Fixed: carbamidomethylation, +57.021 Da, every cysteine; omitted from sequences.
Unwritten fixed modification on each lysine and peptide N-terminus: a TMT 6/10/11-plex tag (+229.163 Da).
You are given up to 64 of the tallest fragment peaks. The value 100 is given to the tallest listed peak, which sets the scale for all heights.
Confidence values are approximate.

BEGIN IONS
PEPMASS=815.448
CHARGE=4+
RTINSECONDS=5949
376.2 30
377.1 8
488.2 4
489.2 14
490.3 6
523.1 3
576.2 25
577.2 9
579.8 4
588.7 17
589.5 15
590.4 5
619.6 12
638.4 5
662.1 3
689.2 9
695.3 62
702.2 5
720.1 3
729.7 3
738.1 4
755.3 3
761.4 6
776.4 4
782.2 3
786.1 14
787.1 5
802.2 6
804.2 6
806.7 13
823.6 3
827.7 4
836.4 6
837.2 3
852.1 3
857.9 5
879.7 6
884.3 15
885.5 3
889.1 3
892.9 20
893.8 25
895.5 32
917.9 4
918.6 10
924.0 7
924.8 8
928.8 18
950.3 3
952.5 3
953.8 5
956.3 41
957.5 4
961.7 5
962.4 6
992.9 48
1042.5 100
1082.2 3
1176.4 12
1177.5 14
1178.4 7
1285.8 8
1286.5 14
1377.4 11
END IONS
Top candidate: LHIPWSYEDSLTIAQVPSSTDISLK
Assignment confidence: high, 99%
Mods: only the fixed ones | Molecular formula: C143[13C]8H238N32[15N]2O45 | Calculated mass: 3257.7589 Da | Explained intensity: 45% | Backbone bonds with an ion: 8 of 24 | From protein: GPI inositol-deacylase (Pgap1, Q3UUQ7) | Residues: 526-550 | Neutral mass: 3257.763 Da | Order taken from the database: L1-A14, P17-S19, T20-D21
Assigned peaks:
  1042.5 b16²⁺
  992.9 b15²⁺
  376.2 y1
  576.2 y3
  928.8 b14²⁺
  588.7 y9²⁺
  489.2 y2
  786.1 b11²⁺ or y13-NH3²⁺
  1177.5 b19²⁺
  1176.4 y9
  689.2 y4
  577.2 y3 M+1
  1285.8 b21²⁺
  377.1 y1 M+1
  490.3 y2 M+1
  638.4 y10²⁺
  702.2 y11²⁺

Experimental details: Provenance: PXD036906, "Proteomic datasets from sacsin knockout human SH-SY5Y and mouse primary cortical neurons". Species of origin: Mus musculus. The sample was digested using trypsin. Fragmentation method: CID. Fragments were measured at unit resolution, so match them within 0.5 m/z.